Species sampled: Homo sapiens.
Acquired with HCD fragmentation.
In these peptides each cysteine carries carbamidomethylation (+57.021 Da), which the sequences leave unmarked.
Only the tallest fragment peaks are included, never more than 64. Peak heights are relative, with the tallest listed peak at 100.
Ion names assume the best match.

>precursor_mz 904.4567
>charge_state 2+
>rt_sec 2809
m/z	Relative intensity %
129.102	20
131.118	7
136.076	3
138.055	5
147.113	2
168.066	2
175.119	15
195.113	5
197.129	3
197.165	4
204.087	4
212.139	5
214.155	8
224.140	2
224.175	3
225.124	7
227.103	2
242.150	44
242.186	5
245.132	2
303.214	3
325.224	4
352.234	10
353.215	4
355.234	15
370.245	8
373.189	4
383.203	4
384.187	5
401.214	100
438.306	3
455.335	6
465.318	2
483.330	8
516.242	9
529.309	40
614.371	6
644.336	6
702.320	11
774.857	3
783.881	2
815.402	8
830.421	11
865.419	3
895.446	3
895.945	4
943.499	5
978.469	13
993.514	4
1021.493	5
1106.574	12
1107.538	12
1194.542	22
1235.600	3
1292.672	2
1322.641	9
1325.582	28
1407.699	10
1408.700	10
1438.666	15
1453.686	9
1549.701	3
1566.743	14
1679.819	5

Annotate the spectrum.
m/z 175.119: y1
m/z 401.214: y3
m/z 516.242: y4
m/z 702.320: y5
m/z 815.402: y6
m/z 978.469: y7
m/z 1194.542: y9
m/z 1325.582: y10
m/z 1438.666: y11
m/z 1679.819: y13
m/z 242.186: b2
m/z 370.245: b3
m/z 483.330: b4
m/z 614.371: b5
m/z 993.514: b8
m/z 1292.672: b10
m/z 1407.699: b11
m/z 383.203: y3-H2O
m/z 384.187: y3-NH3
m/z 1549.701: y12-NH3
m/z 774.857: y12-H2O++
m/z 224.175: b2-H2O
m/z 352.234: b3-H2O
m/z 353.215: b3-NH3
m/z 465.318: b4-H2O
m/z 455.335: a4
m/z 895.446: precursor-H2O++
m/z 895.945: precursor-NH3++
m/z 214.155: internal-LQ-CO
m/z 227.103: internal-PE
m/z 242.150: internal-LQ
m/z 245.132: internal-IM
m/z 355.234: internal-LQI
m/z 373.189: internal-QIM
m/z 136.076: Y immonium
m/z 1408.700: b11 isotope

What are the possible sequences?
1) KLQIMSEYLWDPER, almost certain

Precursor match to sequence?
Theory gives m/z 904.4560; the error is then +0.8 ppm.

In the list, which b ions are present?
b2, b3, b4, b5, b8, b10 and b11.

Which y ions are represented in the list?
y1, y3, y4, y5, y6, y7, y9, y10, y11 and y13.

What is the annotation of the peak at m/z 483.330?
The signal at m/z 483.330 corresponds to b4, namely the first 4 residues (KLQI), charge 1+.